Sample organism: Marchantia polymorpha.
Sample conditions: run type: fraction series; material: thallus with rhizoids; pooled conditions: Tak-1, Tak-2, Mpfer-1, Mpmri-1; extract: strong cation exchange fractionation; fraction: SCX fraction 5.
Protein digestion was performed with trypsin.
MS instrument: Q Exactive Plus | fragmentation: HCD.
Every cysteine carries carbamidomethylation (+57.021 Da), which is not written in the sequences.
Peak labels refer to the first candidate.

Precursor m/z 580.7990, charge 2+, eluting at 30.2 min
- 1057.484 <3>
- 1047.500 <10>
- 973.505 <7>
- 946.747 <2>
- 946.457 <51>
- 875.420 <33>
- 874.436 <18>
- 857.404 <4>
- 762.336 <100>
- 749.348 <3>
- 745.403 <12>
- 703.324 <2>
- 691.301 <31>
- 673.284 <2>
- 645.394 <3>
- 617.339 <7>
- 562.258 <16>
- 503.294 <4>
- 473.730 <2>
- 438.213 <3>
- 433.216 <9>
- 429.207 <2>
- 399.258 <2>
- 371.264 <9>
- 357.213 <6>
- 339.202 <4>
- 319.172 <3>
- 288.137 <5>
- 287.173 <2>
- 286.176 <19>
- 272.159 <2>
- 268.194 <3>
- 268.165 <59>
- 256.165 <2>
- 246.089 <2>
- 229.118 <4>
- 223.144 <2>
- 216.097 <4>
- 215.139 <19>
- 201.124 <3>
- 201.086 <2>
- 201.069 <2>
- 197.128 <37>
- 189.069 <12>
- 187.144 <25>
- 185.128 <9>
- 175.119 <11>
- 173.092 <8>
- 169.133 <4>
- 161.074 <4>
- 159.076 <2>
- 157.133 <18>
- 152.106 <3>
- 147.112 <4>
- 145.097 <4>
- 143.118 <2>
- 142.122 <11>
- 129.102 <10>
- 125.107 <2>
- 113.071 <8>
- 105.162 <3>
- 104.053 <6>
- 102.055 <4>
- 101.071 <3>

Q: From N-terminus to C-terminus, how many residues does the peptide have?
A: 11 residues long.

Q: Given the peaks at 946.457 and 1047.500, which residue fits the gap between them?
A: The spacing comes out at 101.043. That corresponds to threonine (T), residue mass 101.048.

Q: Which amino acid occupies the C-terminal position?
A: R (arginine).

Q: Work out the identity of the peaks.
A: 175.119 -> y1 +R, 319.172 -> y3 +GS, 433.216 -> y4 +N, 562.258 -> y5 +E, 691.301 -> y6 +E, 762.336 -> y7 +A, 875.420 -> y8 +I, 438.213 -> y8^2, 946.457 -> y9 +A, 473.730 -> y9^2, 1047.500 -> y10 +T, 215.139 -> b2 +LT, 286.176 -> b3 +A, 399.258 -> b4 +I, 673.284 -> y6-18, 857.404 -> y8-18, 429.207 -> y8-18^2, 197.128 -> b2-18, 268.165 -> b3-18, 187.144 -> a2, 371.264 -> a4, 145.097 -> TA-28 internal, 157.133 -> AI-28 internal, 173.092 -> TA internal, 185.128 -> AI internal, 201.086 -> AE internal, 256.165 -> AIA internal, 357.213 -> TAIA internal, 102.055 -> imm(E)

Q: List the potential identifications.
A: LTAIAEENGSR, probability 99%
Apparently also in the isolation window: GMVEQNSQLR/2 at m/z 581.29, with 189.069 -> b2, 288.137 -> b3, 503.294 -> y4, 617.339 -> y5, 874.436 -> y7, 973.505 -> y8